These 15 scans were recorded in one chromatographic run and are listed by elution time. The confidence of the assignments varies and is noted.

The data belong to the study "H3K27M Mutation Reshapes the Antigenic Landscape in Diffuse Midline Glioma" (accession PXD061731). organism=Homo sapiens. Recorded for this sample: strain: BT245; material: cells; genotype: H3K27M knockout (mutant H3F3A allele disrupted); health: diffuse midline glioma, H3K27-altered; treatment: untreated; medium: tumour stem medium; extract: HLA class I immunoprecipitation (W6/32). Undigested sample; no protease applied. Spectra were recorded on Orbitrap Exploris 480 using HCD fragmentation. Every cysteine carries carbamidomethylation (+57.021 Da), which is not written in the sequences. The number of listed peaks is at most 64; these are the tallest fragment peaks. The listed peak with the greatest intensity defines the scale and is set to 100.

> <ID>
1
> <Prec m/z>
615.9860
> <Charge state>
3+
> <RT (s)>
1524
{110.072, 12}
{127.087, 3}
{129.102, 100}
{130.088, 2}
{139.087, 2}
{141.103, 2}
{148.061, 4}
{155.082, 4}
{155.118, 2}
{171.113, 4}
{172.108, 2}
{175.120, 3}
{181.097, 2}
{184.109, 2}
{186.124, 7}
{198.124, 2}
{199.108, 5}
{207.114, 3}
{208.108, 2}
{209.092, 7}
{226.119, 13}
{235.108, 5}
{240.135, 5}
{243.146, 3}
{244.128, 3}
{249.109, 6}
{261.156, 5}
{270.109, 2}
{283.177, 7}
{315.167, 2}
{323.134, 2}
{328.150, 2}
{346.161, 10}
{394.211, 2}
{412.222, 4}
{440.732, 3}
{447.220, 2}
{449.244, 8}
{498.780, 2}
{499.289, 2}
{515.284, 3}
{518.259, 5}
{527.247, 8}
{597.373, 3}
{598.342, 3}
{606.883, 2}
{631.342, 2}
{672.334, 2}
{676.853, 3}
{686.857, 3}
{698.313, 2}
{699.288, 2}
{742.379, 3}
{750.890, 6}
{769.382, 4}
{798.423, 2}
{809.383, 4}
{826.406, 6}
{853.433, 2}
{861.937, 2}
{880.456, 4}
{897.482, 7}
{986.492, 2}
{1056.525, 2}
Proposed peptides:
1. KEEKPSVSKVEMQPTE	fairly high
Precursor error: +9.3 ppm; From protein: Band 4.1-like protein 2 (EPB41L2, O43491); Location: 152-167
Peaks accounted for:
- y1, 148.061
- y2, 249.109
- y3, 346.161
- b4, 515.284
- b12++, 686.857
- b13++, 750.890
- y3-H2O, 328.150
- b2-H2O, 240.135
- b13-NH3++, 742.379

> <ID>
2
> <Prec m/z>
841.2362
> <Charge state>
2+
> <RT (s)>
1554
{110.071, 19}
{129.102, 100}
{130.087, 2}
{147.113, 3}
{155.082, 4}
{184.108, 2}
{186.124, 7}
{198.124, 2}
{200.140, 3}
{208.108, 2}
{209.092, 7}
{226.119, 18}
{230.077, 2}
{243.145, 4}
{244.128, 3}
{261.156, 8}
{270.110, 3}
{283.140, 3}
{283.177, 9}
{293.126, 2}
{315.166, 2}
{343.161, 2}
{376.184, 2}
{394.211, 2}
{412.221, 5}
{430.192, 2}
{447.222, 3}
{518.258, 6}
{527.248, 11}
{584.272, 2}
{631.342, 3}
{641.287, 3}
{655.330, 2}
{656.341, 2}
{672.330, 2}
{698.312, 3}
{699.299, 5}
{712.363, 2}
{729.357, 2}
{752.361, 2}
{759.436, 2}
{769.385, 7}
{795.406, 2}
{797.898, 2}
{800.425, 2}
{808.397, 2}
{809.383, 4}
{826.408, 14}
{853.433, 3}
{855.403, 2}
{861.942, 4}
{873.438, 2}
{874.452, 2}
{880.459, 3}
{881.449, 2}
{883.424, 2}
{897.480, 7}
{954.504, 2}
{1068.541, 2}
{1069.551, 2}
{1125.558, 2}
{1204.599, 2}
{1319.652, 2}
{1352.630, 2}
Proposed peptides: no confident match

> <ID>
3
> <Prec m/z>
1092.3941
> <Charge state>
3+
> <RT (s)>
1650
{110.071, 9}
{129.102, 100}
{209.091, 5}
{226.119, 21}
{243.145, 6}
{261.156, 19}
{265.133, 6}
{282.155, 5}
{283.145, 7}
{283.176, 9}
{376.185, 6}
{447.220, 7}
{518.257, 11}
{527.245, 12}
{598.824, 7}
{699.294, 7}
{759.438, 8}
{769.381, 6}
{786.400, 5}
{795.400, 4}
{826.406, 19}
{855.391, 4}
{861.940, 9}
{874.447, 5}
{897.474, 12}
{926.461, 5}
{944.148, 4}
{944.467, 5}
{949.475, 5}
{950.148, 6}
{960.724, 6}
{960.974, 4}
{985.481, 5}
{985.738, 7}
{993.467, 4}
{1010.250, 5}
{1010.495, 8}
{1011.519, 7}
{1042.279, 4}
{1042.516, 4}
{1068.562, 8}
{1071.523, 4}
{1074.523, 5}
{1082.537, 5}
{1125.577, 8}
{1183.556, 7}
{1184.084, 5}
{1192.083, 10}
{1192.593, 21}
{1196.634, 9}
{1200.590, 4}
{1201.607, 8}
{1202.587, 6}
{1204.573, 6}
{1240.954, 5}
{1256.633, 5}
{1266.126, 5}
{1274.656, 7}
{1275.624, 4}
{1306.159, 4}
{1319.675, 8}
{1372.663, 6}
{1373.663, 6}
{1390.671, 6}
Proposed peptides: unknown

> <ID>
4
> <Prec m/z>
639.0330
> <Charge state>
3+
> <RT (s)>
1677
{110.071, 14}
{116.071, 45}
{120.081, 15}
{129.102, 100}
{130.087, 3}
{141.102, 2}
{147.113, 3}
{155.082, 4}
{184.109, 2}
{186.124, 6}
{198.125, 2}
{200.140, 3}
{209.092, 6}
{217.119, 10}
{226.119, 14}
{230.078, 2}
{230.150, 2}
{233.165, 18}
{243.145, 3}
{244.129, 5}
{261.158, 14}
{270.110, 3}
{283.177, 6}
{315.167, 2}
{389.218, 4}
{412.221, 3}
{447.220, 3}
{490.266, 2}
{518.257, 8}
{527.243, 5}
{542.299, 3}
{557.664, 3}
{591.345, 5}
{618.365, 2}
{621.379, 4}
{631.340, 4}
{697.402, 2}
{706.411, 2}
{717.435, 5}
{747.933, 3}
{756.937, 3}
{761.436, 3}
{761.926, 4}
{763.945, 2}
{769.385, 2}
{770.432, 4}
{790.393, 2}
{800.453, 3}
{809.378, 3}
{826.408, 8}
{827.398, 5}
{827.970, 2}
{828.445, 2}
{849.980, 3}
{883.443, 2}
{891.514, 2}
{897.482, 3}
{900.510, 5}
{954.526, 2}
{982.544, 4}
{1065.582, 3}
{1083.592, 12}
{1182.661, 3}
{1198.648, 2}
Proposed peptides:
1. FLQTKVPQRSQKASVTP	high
Precursor error: +4.4 ppm; From protein: GTP:AMP phosphotransferase AK3, mitochondrial (AK3, Q9UIJ7); Location: 211-227
Peaks accounted for:
- y1, 116.071
- y2, 217.119
- y11, 1198.648
- y14++, 763.945
- y15++, 827.970
- b2, 261.158
- b3, 389.218
- b4, 490.266
- b5, 618.365
- b6, 717.435
- b13++, 756.937
- b14++, 800.453
- b15++, 849.980
- b16++, 900.510
- y10-H2O, 1083.592
- y10-H2O++, 542.299
- b2-H2O, 243.145
- b13-H2O++, 747.933
- b16-H2O++, 891.514
- a2, 233.165
- imm(F), 120.081

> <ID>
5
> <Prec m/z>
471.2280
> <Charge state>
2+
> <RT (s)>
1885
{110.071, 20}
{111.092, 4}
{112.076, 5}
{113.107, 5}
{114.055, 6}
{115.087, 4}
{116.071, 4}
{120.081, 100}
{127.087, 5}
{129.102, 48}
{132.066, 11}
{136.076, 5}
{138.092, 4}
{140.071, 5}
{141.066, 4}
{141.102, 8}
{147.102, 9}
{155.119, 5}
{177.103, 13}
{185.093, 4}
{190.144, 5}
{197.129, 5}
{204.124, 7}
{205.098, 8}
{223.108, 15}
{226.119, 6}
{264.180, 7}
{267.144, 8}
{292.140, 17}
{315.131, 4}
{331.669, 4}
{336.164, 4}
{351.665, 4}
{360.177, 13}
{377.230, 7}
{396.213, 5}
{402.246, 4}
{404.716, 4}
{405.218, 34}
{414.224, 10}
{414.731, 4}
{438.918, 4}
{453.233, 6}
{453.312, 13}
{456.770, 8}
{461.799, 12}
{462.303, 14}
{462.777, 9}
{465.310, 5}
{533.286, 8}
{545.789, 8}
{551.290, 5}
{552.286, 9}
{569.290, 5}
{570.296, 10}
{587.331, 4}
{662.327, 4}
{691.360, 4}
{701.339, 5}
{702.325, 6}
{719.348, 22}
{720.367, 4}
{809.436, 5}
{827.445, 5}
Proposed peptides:
1. PGHLQEGFG	medium
Peaks accounted for:
- y2, 223.108
- b3, 292.140
- b4, 405.218
- b5, 533.286
- b5++, 267.144
- b6, 662.327
- b6++, 331.669
- b7, 719.348
- b7++, 360.177
- y2-H2O, 205.098
- b7-H2O, 701.339
- b7-NH3, 702.325
- b7-NH3++, 351.665
- a2, 127.087
- a4, 377.230
- internal QEG, 315.131
- imm(H), 110.071
- imm(F), 120.081

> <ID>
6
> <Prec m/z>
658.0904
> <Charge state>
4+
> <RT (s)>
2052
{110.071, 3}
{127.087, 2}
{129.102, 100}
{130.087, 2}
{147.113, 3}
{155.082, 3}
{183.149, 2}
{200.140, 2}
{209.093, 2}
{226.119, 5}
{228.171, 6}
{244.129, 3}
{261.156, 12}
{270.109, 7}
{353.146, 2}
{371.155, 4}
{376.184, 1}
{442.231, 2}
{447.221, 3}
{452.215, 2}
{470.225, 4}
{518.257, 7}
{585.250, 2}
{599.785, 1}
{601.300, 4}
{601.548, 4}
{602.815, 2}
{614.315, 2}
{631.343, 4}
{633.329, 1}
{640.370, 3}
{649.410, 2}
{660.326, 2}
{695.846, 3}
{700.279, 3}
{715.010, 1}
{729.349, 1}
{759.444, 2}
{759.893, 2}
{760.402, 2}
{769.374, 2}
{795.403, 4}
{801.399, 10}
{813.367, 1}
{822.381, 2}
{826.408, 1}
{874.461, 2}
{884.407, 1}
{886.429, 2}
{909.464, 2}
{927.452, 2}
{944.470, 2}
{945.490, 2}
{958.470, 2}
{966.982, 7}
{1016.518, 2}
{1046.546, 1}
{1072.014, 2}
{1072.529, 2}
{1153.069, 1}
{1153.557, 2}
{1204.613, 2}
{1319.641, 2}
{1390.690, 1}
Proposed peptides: no reliable match

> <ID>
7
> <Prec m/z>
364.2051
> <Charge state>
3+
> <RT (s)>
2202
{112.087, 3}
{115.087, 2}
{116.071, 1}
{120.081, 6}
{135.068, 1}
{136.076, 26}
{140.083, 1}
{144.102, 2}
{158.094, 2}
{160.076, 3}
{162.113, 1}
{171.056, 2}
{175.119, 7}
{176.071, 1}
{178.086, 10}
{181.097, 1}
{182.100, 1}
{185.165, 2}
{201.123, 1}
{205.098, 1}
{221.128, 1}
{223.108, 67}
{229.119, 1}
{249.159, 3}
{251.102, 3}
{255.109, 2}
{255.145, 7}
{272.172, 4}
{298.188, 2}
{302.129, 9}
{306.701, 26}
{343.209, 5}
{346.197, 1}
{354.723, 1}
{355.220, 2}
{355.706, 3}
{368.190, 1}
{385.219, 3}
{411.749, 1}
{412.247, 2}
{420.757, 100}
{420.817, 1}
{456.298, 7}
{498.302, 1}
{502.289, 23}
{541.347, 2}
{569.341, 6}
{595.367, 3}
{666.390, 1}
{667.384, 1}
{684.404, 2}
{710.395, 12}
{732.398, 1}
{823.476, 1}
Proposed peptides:
1. SYIDRLAPR	high
Precursor error: +0.3 ppm; From protein: DNA replication licensing factor MCM7 (MCM7, P33993); Location: 392-400
Peaks accounted for:
- y1, 175.119
- y2, 272.172
- y3, 343.209
- y4, 456.298
- y5++, 306.701
- y7++, 420.757
- y8++, 502.289
- b2, 251.102
- y1-NH3, 158.094
- y2-NH3, 255.145
- y5-NH3, 595.367
- y5-NH3++, 298.188
- y6-NH3, 710.395
- y7-NH3, 823.476
- y7-H2O++, 411.749
- y7-NH3++, 412.247
- a2, 223.108
- internal ID-CO, 201.123
- internal ID, 229.119
- internal IDR, 385.219
- internal IDRL, 498.302
- imm(R-NH3), 112.087
- imm(Y), 136.076

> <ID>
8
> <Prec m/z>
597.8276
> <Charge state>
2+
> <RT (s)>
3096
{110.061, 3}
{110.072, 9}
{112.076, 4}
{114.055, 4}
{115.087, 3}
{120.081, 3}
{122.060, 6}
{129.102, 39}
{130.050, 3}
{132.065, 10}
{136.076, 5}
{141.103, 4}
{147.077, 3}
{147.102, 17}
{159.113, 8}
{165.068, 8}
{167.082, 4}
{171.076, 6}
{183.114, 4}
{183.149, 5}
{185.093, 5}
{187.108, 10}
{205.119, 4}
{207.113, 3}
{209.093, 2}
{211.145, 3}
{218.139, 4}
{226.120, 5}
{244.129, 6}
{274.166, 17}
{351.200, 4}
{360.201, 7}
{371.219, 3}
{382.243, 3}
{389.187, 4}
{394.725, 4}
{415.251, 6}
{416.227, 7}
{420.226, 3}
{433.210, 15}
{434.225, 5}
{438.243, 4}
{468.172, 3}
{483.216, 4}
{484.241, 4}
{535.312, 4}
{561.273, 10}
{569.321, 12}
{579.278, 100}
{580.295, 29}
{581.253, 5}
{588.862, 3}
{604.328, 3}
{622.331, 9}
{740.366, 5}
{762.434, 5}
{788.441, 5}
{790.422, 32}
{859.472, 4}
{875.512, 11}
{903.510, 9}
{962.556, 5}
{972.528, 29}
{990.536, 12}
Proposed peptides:
1. [+42.0106]-AAPRPSPAISVS	high
Precursor error: +0.2 ppm; From protein: Zyxin (ZYX, Q15942); Location: 2-13
Peaks accounted for:
- y2, 205.119
- b1, 114.055
- b2, 185.093
- b4, 438.243
- b6, 622.331
- b7++, 360.201
- b8, 790.422
- b9, 903.510
- b10, 990.536
- y2-H2O, 187.108
- b2-H2O, 167.082
- b6-H2O, 604.328
- b10-H2O, 972.528
- a9, 875.512

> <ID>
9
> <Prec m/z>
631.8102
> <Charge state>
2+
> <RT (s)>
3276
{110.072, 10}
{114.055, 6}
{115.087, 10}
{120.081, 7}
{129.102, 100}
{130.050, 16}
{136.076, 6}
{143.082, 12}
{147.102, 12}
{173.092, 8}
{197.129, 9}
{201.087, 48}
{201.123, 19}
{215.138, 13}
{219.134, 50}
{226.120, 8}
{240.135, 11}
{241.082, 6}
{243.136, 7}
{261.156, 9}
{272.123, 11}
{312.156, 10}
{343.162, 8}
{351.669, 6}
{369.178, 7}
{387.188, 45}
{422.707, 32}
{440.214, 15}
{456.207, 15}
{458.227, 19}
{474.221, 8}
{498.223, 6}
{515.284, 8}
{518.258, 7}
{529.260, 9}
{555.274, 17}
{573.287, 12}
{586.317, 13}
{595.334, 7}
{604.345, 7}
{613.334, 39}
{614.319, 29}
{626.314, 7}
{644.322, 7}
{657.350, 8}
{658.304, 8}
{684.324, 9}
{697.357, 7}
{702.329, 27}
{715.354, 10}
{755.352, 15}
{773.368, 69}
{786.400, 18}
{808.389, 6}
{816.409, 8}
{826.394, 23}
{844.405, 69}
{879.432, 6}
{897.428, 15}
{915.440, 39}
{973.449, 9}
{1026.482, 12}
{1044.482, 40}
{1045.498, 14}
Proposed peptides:
1. [+42.0106]-SEKSVEAAAELS	high
Precursor error: +1.6 ppm; From protein: Parathymosin (PTMS, P20962); Location: 2-13
Peaks accounted for:
- y2, 219.134
- b1, 130.050
- b3, 387.188
- b4, 474.221
- b5, 573.287
- b6, 702.329
- b6++, 351.669
- b7, 773.368
- b8, 844.405
- b8++, 422.707
- b9, 915.440
- b9++, 458.227
- b10, 1044.482
- y2-H2O, 201.123
- b2-H2O, 241.082
- b3-H2O, 369.178
- b4-H2O, 456.207
- b5-H2O, 555.274
- b6-H2O, 684.324
- b7-H2O, 755.352
- b8-H2O, 826.394
- b9-H2O, 897.428
- b10-H2O, 1026.482
- a8, 816.409
- internal AA-CO, 115.087
- internal AA, 143.082
- internal EA-CO, 173.092
- internal EA, 201.087
- internal EL-CO, 215.138
- internal EL, 243.136
- internal EAA, 272.123
- internal EAAA, 343.162

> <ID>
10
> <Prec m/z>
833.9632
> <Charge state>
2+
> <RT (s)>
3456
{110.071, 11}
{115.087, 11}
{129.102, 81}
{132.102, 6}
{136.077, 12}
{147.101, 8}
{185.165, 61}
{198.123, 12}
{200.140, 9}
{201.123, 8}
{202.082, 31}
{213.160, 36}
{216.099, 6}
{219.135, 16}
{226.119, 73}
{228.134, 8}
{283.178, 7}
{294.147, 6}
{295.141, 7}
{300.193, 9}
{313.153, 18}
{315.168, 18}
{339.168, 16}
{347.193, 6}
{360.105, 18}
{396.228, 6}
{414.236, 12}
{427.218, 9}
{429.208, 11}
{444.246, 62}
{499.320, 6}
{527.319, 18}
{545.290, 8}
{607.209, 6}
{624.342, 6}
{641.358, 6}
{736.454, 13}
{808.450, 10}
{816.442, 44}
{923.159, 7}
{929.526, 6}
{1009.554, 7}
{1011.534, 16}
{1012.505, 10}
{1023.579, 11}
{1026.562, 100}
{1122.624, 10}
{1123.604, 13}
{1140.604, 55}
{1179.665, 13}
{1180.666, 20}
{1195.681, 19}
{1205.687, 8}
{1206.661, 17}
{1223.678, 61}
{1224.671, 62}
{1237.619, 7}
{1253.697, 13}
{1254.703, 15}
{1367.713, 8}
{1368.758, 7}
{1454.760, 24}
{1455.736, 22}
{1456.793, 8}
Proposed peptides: unidentified

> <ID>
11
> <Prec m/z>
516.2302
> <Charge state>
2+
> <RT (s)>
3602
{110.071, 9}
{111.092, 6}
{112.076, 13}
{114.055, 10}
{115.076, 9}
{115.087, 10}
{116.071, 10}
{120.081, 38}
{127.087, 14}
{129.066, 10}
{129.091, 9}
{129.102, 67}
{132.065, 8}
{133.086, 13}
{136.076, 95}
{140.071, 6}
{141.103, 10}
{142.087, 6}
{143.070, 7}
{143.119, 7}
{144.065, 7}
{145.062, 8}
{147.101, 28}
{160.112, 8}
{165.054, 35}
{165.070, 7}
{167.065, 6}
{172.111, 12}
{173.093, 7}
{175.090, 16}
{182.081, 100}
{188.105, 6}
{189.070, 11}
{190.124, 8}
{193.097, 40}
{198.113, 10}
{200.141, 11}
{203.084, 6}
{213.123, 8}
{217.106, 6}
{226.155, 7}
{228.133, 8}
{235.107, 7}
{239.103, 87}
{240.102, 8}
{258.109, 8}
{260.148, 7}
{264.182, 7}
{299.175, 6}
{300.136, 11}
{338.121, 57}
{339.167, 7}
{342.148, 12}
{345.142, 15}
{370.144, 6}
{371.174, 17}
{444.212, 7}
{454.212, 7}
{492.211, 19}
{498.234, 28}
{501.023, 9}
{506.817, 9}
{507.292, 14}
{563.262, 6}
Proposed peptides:
1. FSEQVAMGY	medium
Peaks accounted for:
- y1, 182.081
- y2, 239.103
- y3, 370.144
- b2, 235.107
- b4, 492.211
- internal SEQ, 345.142
- internal SEQV, 444.212
- imm(F), 120.081
- imm(Y), 136.076

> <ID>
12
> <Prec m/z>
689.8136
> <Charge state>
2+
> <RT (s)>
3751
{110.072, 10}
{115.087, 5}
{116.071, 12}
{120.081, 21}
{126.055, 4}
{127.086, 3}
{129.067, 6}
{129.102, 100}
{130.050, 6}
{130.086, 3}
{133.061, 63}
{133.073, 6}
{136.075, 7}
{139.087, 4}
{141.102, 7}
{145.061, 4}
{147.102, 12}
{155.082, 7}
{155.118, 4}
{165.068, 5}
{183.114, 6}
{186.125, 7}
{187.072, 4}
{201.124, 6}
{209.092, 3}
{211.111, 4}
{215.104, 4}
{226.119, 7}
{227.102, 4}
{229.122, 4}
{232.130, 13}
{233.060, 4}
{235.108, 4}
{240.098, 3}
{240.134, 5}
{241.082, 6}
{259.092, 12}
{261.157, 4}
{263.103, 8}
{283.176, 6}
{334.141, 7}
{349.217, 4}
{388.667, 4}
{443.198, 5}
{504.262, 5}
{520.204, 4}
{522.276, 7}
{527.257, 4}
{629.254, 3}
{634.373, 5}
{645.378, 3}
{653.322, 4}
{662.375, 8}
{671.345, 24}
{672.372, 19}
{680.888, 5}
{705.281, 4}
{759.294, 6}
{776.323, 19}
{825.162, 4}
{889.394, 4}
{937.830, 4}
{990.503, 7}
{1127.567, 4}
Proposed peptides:
1. FDAADANAIEEVN	high
Precursor error: +5.7 ppm; From protein: Cytoplasmic dynein 1 heavy chain 1 (DYNC1H1, Q14204); Location: 512-524
Peaks accounted for:
- y1, 133.061
- y2, 232.130
- b2, 263.103
- b3, 334.141
- b5, 520.204
- b7, 705.281
- b8, 776.323
- y2-NH3, 215.104
- b8-NH3, 759.294
- a2, 235.108
- imm(F), 120.081

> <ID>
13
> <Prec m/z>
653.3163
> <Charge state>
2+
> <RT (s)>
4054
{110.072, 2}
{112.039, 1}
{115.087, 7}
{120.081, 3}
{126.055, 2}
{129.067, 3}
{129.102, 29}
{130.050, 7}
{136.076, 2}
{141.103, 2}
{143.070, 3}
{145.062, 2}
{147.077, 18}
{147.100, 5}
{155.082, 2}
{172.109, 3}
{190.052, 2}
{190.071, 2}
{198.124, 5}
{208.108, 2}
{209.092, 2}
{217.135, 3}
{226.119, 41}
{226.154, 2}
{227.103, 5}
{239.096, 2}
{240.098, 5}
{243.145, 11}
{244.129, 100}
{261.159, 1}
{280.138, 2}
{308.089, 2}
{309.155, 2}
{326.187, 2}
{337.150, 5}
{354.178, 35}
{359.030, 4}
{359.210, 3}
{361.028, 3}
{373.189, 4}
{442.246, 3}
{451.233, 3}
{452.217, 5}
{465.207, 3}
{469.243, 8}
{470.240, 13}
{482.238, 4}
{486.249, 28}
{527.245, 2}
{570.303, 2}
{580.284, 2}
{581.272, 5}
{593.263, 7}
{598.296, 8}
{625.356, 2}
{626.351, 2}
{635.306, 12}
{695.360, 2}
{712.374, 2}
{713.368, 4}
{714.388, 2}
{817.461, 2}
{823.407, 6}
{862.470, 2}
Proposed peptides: no reliable match

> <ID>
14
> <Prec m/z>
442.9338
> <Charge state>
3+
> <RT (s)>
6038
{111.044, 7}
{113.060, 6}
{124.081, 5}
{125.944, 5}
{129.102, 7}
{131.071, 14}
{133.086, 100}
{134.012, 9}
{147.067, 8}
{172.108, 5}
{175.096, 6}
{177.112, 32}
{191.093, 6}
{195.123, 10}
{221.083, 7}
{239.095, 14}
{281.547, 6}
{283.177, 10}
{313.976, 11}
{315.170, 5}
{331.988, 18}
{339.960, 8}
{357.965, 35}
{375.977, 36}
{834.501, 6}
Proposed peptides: unknown

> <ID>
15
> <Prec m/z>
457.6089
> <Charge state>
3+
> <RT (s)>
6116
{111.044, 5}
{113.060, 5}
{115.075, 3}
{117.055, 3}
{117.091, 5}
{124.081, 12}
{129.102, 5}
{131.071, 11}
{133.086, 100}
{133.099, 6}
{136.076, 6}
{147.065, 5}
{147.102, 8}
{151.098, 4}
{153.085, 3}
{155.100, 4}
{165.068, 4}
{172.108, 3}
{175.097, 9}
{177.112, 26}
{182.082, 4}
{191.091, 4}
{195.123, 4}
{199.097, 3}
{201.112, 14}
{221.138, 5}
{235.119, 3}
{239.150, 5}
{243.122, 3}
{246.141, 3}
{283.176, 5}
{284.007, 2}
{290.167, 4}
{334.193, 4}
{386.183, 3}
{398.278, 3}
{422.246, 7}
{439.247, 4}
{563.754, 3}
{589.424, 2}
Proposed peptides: unidentified